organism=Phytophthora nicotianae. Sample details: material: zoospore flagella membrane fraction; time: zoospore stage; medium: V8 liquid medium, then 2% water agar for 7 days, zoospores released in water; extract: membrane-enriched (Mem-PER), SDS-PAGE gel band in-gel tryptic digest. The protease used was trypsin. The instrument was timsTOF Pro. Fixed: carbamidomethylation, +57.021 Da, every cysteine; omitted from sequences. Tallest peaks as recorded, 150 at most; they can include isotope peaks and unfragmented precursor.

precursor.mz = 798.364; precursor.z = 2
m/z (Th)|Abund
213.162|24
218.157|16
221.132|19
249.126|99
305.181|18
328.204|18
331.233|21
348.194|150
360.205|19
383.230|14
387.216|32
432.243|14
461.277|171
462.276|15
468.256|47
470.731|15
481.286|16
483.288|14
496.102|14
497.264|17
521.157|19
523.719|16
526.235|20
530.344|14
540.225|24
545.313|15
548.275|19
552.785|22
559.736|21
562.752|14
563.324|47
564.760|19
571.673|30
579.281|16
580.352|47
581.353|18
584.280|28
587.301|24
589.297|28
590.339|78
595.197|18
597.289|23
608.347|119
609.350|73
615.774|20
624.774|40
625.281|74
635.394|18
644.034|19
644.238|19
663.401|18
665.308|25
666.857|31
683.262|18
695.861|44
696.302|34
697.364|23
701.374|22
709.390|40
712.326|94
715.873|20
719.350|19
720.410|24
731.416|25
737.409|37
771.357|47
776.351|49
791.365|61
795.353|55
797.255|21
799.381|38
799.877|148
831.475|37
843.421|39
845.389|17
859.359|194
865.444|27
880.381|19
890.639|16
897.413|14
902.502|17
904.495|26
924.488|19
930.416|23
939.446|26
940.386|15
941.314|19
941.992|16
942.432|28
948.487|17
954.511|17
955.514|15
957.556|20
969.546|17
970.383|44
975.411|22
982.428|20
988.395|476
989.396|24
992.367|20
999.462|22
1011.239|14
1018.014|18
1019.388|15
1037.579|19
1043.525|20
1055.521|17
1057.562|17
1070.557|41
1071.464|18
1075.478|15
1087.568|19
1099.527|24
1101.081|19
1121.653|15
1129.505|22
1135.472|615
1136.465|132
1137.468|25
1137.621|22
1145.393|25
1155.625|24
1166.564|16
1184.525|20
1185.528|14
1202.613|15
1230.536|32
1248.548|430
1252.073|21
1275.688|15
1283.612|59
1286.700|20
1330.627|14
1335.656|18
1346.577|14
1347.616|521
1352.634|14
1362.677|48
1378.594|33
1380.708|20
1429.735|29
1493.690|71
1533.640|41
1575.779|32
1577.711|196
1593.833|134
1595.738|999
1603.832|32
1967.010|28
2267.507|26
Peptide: TFVLFEM[+15.9949]DEYSAK (prob. 90%)
Modifications: oxidation on M7
Theoretical neutral mass: 1594.7225 Da
Explained intensity: 58%
Cleavages seen: 10 of 12
Measured neutral mass: 1594.713 Da
Order not shown by the fragments: T1-F2, A12-K13
Matched peaks: precursor at 1595.738, y9 at 1135.472, y11 at 1347.616, y8 at 988.395, y10 at 1248.548, y7 at 859.359, b4 at 461.277, b3 at 348.194, b5 at 608.347, b2 at 249.126, y6 at 712.326, b5-H2O at 590.339, b5 isotope at 609.350, y7-CH4SO at 795.353, a5 at 580.352, y4 at 468.256, y8-H2O at 970.383, y10++ at 624.774, b11 at 1378.594, y10-H2O at 1230.536, y11-H2O++ at 665.308, y8 isotope at 989.396, internal-VL at 213.162, y5 at 597.289, b8 at 999.462, y10-H2O++ at 615.774, a2 at 221.132, internal-EM[+15.9949]DE at 521.157, a5 isotope at 581.353, y9-CH4SO at 1071.464, y3 at 305.181, y5-H2O at 579.281, b4 isotope at 462.276